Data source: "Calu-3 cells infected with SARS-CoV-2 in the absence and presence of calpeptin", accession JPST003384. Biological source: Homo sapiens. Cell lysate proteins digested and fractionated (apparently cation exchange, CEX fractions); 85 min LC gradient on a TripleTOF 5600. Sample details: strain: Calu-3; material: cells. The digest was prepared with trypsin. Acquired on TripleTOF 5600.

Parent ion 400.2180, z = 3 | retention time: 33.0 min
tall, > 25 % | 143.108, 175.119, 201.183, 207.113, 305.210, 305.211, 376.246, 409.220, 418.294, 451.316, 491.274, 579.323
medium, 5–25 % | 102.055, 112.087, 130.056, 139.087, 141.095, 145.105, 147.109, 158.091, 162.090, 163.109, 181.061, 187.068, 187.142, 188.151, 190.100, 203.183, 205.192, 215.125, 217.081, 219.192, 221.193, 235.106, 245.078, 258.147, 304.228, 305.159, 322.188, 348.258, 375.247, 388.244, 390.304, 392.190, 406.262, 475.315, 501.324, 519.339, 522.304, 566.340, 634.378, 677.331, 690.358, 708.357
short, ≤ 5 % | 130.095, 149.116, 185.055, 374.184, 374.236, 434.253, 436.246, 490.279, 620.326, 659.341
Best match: (itraq8)-ADEGISFR - confident
Elemental formula: C45[13C]7H83N14[15N]O17
Explained intensity: 44%
Bonds covered: 7 of 7
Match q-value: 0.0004
From protein: Peroxiredoxin-1 (PRDX1, Q06830)
Residues the ladder does not order: none
Annotated peaks: y(1) = 175.119 | y(2) = 322.188 | y(3) = 409.220 | y(4) = 522.304 | y(5) = 579.323 | y(6) = 708.357 | b(1) = 376.246 | b(2) = 491.274 | b(3) = 620.326 | b(4) = 677.331 | y(1)-NH3 = 158.091 | y(2)-NH3 = 305.159 | y(3)-NH3 = 392.190 | y(6)-H2O = 690.358 | b(4)-H2O = 659.341 | a(1) = 348.258 | imm(E) = 102.055 | imm(R-NH3) = 112.087 | cleaved tag = 305.211